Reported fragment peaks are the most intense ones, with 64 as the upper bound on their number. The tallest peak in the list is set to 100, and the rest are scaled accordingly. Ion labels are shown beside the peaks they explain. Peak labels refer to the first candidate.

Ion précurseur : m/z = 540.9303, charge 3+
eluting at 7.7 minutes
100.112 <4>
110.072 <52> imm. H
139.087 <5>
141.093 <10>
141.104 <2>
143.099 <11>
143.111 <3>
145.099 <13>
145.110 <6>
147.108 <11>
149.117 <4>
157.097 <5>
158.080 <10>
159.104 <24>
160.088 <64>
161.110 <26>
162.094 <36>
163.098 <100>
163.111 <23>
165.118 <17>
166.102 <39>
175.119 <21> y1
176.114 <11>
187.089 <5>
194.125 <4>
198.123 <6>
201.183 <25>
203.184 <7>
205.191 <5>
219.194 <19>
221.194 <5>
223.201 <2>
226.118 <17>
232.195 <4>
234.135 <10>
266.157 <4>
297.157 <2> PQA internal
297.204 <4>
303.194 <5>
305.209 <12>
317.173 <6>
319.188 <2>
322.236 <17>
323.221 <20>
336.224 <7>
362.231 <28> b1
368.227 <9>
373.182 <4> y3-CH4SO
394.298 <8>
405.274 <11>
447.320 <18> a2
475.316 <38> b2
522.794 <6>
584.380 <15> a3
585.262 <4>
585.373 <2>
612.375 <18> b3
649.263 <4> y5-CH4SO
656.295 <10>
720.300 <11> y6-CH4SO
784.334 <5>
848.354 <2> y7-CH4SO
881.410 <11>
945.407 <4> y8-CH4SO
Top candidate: [iTRAQ8plex]-GIHPQAM[Oxidation]EM[Oxidation]DR
Estimated confidence: 0.85
Formula: C59[13C]7H109N20[15N]O22S2 | Mass error: -0.7 ppm | Intensity explained: 24% | Backbone bonds with an ion: 4 of 10 | Stretches of unproven order: P4-D10

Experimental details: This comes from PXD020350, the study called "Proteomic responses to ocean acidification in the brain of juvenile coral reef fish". The sample under study is from Acanthochromis polyacanthus. Sample conditions: material: whole brain; time: juvenile, 5 weeks old; extract: protein, tryptic peptides, SCX fractionated; mixed channels: control and elevated CO2 (short-term, long-term, inter-generational) for sensitive and tolerant parental phenotypes. Enzyme: trypsin. Tandem mass spectra were obtained on Q Exactive HF.